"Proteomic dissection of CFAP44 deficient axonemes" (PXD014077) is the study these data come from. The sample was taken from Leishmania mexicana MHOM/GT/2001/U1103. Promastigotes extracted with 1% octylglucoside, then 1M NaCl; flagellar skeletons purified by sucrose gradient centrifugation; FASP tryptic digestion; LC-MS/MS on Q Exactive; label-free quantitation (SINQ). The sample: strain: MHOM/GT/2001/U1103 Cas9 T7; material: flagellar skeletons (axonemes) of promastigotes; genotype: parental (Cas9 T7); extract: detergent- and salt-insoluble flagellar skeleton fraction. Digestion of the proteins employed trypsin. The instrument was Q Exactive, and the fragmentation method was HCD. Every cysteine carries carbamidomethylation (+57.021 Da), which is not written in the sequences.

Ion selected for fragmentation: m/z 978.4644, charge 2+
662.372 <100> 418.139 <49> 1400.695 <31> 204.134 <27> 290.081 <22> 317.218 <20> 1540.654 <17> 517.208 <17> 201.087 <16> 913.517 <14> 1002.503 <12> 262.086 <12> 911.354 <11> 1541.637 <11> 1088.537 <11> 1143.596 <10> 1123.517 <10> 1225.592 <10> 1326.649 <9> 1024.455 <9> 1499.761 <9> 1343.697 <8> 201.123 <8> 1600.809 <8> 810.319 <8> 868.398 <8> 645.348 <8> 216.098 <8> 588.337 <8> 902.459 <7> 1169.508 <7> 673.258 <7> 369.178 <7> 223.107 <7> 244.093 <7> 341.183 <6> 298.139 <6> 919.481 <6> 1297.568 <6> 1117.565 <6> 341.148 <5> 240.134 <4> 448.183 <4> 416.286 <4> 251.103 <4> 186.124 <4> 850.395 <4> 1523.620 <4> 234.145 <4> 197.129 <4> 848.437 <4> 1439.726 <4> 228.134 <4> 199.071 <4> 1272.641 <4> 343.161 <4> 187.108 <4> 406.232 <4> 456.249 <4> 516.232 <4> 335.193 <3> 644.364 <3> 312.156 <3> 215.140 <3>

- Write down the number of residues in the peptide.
  17 residues long.

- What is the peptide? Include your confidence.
  CEQVLTHWDQAGDVLGK (almost certain)

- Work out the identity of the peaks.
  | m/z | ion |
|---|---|
| 204.13 | y2 |
| 317.22 | y3 |
| 416.29 | y4 |
| 588.34 | y6 |
| 902.46 | y9 |
| 1088.54 | y10 |
| 1225.59 | y11 |
| 1326.65 | y12 |
| 1439.73 | y13 |
| 290.08 | b2 |
| 418.14 | b3 |
| 517.21 | b4 |
| 868.40 | b7 |
| 1169.51 | b9 |
| 1297.57 | b10 |
| 1540.65 | b13 |
| 186.12 | y2-H2O |
| 187.11 | y2-NH3 |
| 850.40 | b7-H2O |
| 1523.62 | b13-NH3 |
| 262.09 | a2 |
| 244.09 | int AGD |
| 343.16 | int AGDV |